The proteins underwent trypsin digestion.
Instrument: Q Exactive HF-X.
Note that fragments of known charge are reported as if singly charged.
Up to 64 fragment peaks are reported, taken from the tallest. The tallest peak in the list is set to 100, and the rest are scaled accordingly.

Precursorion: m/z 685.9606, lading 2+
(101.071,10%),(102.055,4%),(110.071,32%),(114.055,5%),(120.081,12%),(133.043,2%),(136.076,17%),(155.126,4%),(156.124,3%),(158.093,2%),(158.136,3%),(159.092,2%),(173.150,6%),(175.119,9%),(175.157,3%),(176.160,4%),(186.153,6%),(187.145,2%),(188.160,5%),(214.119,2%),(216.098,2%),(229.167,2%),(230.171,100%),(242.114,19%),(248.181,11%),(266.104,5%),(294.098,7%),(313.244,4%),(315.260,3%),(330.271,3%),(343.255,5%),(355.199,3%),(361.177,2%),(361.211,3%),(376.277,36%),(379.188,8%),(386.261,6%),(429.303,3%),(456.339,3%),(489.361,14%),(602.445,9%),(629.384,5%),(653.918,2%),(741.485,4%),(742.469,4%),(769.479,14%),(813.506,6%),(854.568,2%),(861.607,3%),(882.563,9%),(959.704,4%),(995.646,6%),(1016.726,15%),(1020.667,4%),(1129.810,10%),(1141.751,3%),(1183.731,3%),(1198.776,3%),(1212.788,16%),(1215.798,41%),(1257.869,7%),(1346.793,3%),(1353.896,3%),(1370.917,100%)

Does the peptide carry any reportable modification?
Yes. On the peptide: acetylation on the N-terminus, a TMT 6/10/11-plex tag on K5 and a TMT 6/10/11-plex tag on K8.

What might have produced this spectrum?
1) (ac)-AQLGK(tmt)LLK(tmt) (0.99)

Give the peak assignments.
101.07 is imm(Q), 114.06 is b1, 214.12 is a2, 230.17 is cleaved tag, 242.11 is b2, 355.20 is b3, 376.28 is y1, 489.36 is y2, 602.45 is y3, 741.49 is a5, 769.48 is b5, 854.57 is a6, 882.56 is b6, 959.70 is y4, 995.65 is b7, 1016.73 is y5, 1129.81 is y6, 1257.87 is y7, 1370.92 is parent

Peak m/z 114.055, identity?
That peak, m/z 114.055, is b1: the first residue (A), charge 1+.

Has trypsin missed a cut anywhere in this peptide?
The number of missed sites is 1: after K5.

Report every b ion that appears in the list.
b1, b2, b3, b5, b6 and b7.

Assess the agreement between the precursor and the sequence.
Using the theoretical m/z of 685.9604, one obtains an error of +0.3 ppm.